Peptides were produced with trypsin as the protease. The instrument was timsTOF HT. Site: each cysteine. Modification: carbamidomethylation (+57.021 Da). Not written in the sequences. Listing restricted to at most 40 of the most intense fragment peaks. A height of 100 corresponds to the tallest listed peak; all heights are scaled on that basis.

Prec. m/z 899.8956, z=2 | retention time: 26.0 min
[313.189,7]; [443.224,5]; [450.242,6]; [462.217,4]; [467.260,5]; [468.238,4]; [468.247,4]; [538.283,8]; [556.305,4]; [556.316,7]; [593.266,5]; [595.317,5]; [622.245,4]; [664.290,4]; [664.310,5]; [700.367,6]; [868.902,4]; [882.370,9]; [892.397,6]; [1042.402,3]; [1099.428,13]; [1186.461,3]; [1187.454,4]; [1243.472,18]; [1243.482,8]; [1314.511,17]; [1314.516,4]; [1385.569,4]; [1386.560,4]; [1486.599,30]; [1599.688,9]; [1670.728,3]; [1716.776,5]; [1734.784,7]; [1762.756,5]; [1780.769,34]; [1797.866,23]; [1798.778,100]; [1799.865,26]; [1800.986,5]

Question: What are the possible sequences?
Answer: QAITAAGSGCM(+15.99)AAMDAEK
How sure: fairly high, 95%

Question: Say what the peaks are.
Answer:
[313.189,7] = b3; [443.224,5] = unassigned; [450.242,6] = unassigned; [462.217,4] = y4; [467.260,5] = b5-H2O; [468.238,4] = unassigned; [468.247,4] = b5-NH3; [538.283,8] = unassigned; [556.305,4] = b6; [556.316,7] = unassigned; [593.266,5] = y5; [595.317,5] = b7-H2O; [622.245,4] = y12^2; [664.290,4] = y6; [664.310,5] = unassigned; [700.367,6] = b8; [868.902,4] = unassigned; [882.370,9] = y8; [892.397,6] = unassigned; [1042.402,3] = y9; [1099.428,13] = y10; [1186.461,3] = y11; [1187.454,4] = unassigned; [1243.472,18] = y12; [1243.482,8] = unassigned; [1314.511,17] = y13; [1314.516,4] = unassigned; [1385.569,4] = y14; [1386.560,4] = y14 isotope; [1486.599,30] = y15; [1599.688,9] = y16; [1670.728,3] = y17; [1716.776,5] = unassigned; [1734.784,7] = unassigned; [1762.756,5] = unassigned; [1780.769,34] = unassigned; [1797.866,23] = unassigned; [1798.778,100] = prec; [1799.865,26] = unassigned; [1800.986,5] = unassigned

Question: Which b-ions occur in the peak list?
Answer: b3, b6 and b8.

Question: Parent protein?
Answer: Thioredoxin reductase (trxB, A0A3M7TGU9), residues 290 to 307.